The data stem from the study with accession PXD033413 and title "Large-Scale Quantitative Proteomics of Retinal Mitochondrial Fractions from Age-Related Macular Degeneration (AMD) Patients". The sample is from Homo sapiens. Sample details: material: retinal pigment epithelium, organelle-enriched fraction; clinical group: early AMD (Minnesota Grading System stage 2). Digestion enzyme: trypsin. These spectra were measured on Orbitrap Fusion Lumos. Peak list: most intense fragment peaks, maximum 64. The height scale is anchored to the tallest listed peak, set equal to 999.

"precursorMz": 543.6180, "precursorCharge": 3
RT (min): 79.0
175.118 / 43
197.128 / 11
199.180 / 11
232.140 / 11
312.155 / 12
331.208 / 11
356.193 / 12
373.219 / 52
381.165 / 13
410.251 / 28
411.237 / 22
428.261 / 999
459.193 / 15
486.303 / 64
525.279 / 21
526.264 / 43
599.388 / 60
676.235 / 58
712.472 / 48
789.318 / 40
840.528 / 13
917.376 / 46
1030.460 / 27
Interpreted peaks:
mz,ion
175.118,y1
373.219,y3
486.303,y4
599.388,y5
712.472,y6
840.528,y7
676.235,b5
789.318,b6
917.376,b7
459.193,b7++
1030.460,b8
356.193,y3-NH3
Peptide candidates: {"C(+57.02)DRDEIQLILPTR": "firm, 99%"}
Modified residues: carbamidomethylation on C1; Molecular formula: C68H117N21O23S; Intensity explained: 29%; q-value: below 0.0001; Source protein: Rod cGMP-specific 3',5'-cyclic phosphodiesterase subunit beta (PDE6B, P35913); Protein's organism: Homo sapiens; Order taken from the database: C1-E5, P11-T12